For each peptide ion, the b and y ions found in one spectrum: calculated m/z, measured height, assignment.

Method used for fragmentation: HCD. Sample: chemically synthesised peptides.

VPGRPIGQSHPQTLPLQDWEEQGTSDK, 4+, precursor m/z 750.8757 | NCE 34
147.113	11	y1
197.128	2	b2
262.140	9	y2
339.208	13	b7++
349.172	19	y3
410.251	6	b4
418.895	2	b12+++
450.219	10	y4
452.577	7	b13+++
490.272	4	b14+++
507.241	37	y5
515.283	12	b10++
522.623	2	b15+++
540.236	2	y9++
563.809	3	b11++
627.839	21	b12++
635.299	18	y6
641.346	2	b18+++
678.363	45	b13++
703.373	3	b19+++
734.905	100	b14++
764.342	40	y7
783.431	11	b15++
805.468	2	b8
839.973	33	b16++
892.500	3	b9
893.385	35	y8
904.002	9	b17++
961.516	33	b18++
1029.559	34	b10
1054.555	2	b19++
1079.464	15	y9
1194.491	18	y10
1254.670	2	b12
1322.550	3	y11
1468.802	7	b14

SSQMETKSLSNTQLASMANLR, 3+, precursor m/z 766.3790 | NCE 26
175.119	4	y1
288.203	13	y2
303.130	5	b3
402.246	4	y3
434.170	5	b4
473.283	21	y4
563.213	5	b5
604.324	21	y5
647.801	17	b12++
691.356	65	y6
711.830	16	b13++
762.393	100	y7
768.372	16	b14++
803.891	4	b15++
867.962	5	y16++
875.477	57	y8
932.483	10	y17++
992.472	9	b9
998.004	4	y18++
1003.535	15	y9

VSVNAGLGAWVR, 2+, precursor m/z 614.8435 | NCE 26
175.119	7	y1
187.108	20	b2
274.187	6	y2
286.176	2	b3
400.219	8	b4
460.267	9	y3
471.256	12	b5
472.259	7	y9++
521.793	12	y10++
528.278	2	b6
531.304	9	y4
565.309	4	y11++
588.325	69	y5
641.362	3	b7
701.409	19	y6
758.431	100	y7
769.420	2	b9
829.468	48	y8
943.511	70	y9
955.500	1	b10
1042.579	15	y10
1054.568	1	b11
1129.611	10	y11

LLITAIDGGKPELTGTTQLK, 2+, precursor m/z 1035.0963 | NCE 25
227.175	27	b2
441.307	20	b4
489.303	17	y4
512.344	54	b5
625.428	32	b6
647.372	17	y6
740.455	25	b7
779.428	11	y15++
865.470	42	y17++
922.012	18	y18++
978.554	17	y19++
982.593	31	b10
1087.599	100	y10
1329.737	66	y13
1444.764	37	y14
1557.848	24	y15
1628.885	17	y16

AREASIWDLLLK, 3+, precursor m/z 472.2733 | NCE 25
147.113	7	y1
214.616	1	b4++
228.146	1	b2
243.686	1	y4++
258.132	3	b5++
260.197	11	y2
301.200	1	y5++
314.674	1	b6++
357.188	2	b3
373.281	10	y3
394.239	25	y6++
407.714	6	b7++
428.225	7	b4
450.781	5	y7++
465.227	3	b8++
486.365	20	y4
515.257	96	b5
521.769	2	b9++
529.816	1	y9++
578.311	1	b10++
601.392	67	y5
628.341	97	b6
787.471	100	y6
814.421	2	b7
900.555	3	y7
929.448	6	b8
987.587	1	y8
1042.532	2	b9
1155.616	1	b10

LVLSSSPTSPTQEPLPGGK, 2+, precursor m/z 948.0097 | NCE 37
147.113	2	y1
204.134	7	y2
213.160	44	b2
261.156	11	y3
326.244	6	b3
358.208	100	y4
413.276	4	b4
471.293	3	y5
500.308	1	b5
512.277	1	y10++
555.793	1	y11++
568.345	35	y6
587.340	1	b6
654.843	1	y13++
697.388	5	y7
825.446	2	y8
926.494	1	y9
1023.547	13	y10
1110.579	4	y11
1211.627	2	y12
1308.679	8	y13
1395.711	2	y14
1482.743	1	y15
1569.776	1	y16

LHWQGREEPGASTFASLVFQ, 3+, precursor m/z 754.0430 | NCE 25
147.076	56	y1
251.150	13	b2
294.145	100	y2
393.213	4	y3
437.230	4	b3
506.297	1	y4
518.752	1	b8++
565.288	2	b4
593.329	1	y5
622.310	1	b5
631.307	3	b11++
664.366	1	y6
674.823	3	b12++
725.347	7	b13++
798.881	11	b14++
834.400	24	b15++
877.916	36	b16++
907.453	1	b7
912.450	2	y17++
934.458	23	b17++
983.992	34	b18++
1036.496	8	b8
1057.526	7	b19++
1133.549	1	b9
1190.570	1	b10
1261.607	2	b11
1348.639	1	b12
1449.687	1	b13

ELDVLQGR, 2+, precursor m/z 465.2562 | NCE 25
175.119	1	y1
232.140	26	y2
237.145	2	y4++
243.134	9	b2
286.679	3	y5++
344.193	1	y6++
358.161	8	b3
360.199	48	y3
400.735	1	y7++
457.229	2	b4
473.283	100	y4
570.313	1	b5
572.352	22	y5
687.378	65	y6
698.372	1	b6
800.462	2	y7

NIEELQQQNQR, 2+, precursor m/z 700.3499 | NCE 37
175.119	30	y1
228.134	76	b2
303.178	18	y2
357.177	36	b3
401.202	3	y6++
417.220	33	y3
486.219	18	b4
545.279	42	y4
599.304	3	b5
673.338	67	y5
801.396	79	y6
914.480	70	y7
1043.523	63	y8
1172.565	100	y9

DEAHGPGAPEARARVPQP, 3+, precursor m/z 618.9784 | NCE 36
116.071	6	y1
244.129	1	y2
245.077	12	b2
316.114	1	b3
341.182	3	y3
368.156	1	b8++
440.250	1	y4
447.767	24	y8++
453.173	8	b4
510.194	6	b5
512.288	1	y9++
560.815	4	y10++
596.333	3	y11++
624.844	7	y12++
664.269	1	b7
667.389	2	y6
673.370	46	y13++
701.881	100	y14++
708.342	1	b14++
735.306	3	b8
770.411	13	y15++
805.929	4	y16++
894.527	1	y8
961.401	1	b10

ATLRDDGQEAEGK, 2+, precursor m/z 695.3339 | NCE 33
147.113	32	y1
173.092	9	b2
204.134	100	y2
333.177	33	y3
404.214	33	y4
429.209	8	b8++
442.277	6	b4
493.731	27	b9++
533.257	9	y5
557.304	7	b5
672.331	27	b6
718.337	17	y7
833.364	10	y8
857.411	22	b8
948.391	11	y9
986.454	52	b9
1057.491	40	b10
1186.533	60	b11
1243.555	24	b12